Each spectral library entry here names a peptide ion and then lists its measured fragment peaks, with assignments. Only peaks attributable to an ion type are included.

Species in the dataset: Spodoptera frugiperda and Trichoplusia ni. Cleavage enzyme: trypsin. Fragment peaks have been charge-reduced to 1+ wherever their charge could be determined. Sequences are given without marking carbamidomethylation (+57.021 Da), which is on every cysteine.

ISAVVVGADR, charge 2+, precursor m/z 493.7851
129.065 2 internal GA
143.117 8 internal AV-CO
158.091 1 y1-NH3
171.113 3 internal AV
171.148 2 internal VV-CO
173.128 14 a2
175.119 20 y1
183.113 16 b2-H2O
199.144 3 internal VV
201.124 15 b2
254.150 45 b3-H2O
258.145 15 internal SAV
270.182 5 internal AVV
272.161 16 b3
343.234 15 a4
357.214 10 internal SAVV
371.229 8 b4
401.179 3 y4-NH3
418.205 47 y4
517.273 63 y5
616.340 100 y6
715.411 39 y7
786.445 65 y8
873.479 73 y9
Conf.: 0.99

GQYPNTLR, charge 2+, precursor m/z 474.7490
136.076 7 Imm-Y
158.093 2 a2
169.061 16 b2-NH3
175.119 5 y1
186.088 37 b2
212.103 1 internal PN
288.205 1 y2
292.166 1 y5-NH3 2+
313.151 2 internal PNT
349.151 2 b3
389.250 2 y3
437.233 1 y7-H2O 2+
486.265 2 y4-NH3
503.294 7 y4
583.322 4 y5-NH3
600.347 100 y5
746.386 3 y6-NH3
763.411 52 y6
Conf.: 0.99